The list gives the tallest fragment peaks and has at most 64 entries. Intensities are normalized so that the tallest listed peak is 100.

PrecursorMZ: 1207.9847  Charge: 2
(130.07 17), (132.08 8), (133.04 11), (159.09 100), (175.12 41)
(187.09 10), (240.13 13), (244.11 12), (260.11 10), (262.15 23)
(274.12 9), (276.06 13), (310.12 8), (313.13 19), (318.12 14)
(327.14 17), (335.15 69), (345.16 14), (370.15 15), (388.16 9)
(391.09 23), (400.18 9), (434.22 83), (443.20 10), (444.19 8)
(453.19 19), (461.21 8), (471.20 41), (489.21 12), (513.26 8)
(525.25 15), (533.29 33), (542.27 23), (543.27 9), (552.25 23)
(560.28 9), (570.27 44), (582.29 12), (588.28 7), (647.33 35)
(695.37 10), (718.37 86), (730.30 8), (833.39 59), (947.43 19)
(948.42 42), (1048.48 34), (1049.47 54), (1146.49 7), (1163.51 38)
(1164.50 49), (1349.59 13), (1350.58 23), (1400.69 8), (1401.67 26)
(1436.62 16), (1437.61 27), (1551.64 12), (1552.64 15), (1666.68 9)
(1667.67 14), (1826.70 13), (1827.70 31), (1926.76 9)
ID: GSWGTVC[+57.0215]DDSWDTN[+0.9840]DANVVC[+57.0215]R
Estimated confidence: 0.80
Competing matches: GSWGTVC[+57.0215]DDSWDTNDANVVC[+57.0215]R at M+1 - 0.10
The extra dalton could be deamidation or an isotope peak.
Source protein: Scavenger receptor cysteine-rich domain-containing protein DMBT1 (DMBT1, Q9UGM3)
Organism: Homo sapiens
Fragment annotation for the first candidate:
175.12 → y1
335.15 → y2
434.22 → y3
533.29 → y4
647.33 → y5
718.37 → y6
833.39 → y7
948.42 → y8
1049.47 → y9
1164.50 → y10
1350.58 → y11
1437.61 → y12
1552.64 → y13
1667.67 → y14
1827.70 → y15
1926.76 → y16
388.16 → b4
489.21 → b5
588.28 → b6
318.12 → y2-NH3
1146.49 → y10-H2O
313.13 → b3-H2O
370.15 → b4-H2O
471.20 → b5-H2O
570.27 → b6-H2O
730.30 → b7-H2O
461.21 → a5
560.28 → a6
244.11 → internal-WG
260.11 → internal-VC[+57.0215]
274.12 → internal-SW
276.06 → internal-C[+57.0215]D
345.16 → internal-WGT
391.09 → internal-C[+57.0215]DD
400.18 → internal-DANV
133.04 → imm(C(cam))
159.09 → imm(W)

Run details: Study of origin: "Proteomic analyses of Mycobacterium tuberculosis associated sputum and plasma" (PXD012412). Organisms in this study: Mycobacterium tuberculosis and Homo sapiens. Experimental condition: extract: FASP tryptic digest. Proteolytic enzyme: trypsin. These are HCD spectra acquired on Q Exactive.